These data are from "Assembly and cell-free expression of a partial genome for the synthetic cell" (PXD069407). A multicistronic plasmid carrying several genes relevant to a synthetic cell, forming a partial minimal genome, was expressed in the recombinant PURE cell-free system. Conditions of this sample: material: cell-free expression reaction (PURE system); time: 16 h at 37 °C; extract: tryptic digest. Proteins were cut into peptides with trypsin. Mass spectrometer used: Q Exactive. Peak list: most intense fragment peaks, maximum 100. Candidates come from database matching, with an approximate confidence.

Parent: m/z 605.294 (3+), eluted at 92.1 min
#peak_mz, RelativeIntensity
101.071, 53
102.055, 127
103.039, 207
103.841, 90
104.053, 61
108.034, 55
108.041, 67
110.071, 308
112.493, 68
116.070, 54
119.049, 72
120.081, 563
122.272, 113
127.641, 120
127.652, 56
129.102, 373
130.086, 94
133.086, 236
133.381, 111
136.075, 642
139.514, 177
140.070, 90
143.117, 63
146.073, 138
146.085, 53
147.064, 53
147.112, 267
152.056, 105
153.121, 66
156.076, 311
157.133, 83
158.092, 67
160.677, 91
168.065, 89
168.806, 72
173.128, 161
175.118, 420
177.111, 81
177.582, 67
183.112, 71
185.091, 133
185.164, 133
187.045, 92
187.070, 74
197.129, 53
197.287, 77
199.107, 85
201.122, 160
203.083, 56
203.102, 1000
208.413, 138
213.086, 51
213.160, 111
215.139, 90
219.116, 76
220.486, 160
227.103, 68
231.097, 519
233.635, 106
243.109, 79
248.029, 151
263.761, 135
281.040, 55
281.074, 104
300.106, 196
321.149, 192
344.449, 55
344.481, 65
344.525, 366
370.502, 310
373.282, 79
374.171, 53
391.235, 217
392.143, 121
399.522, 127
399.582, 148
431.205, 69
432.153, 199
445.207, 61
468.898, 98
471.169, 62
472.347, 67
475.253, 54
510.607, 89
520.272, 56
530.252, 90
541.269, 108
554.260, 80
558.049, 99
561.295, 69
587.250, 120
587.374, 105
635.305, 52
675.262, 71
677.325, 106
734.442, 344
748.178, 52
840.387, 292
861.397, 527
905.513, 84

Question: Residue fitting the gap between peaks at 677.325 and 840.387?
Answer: It works out to 163.062, which fits tyrosine (Y) (residue mass 163.063).

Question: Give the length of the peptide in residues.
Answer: 15 amino acid residues.

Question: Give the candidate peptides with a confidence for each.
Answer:
#1 KTANDFYIPEDEPFK [confident]

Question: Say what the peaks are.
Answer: 102.06 immonium E | 120.08 immonium F | 129.10 y1-H2O | 130.09 y1-NH3 | 136.08 immonium Y | 147.11 y1 | 374.17 int. EPF | 391.24 y3 | 431.21 y7(2+) | 471.17 int. PEDE | 520.27 y4 | 530.25 b5 | 635.31 y5 | 677.33 b6 | 840.39 b7 | 861.40 y7

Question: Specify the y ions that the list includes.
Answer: y1, y3, y4, y5 and y7.

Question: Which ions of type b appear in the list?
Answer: b5, b6 and b7.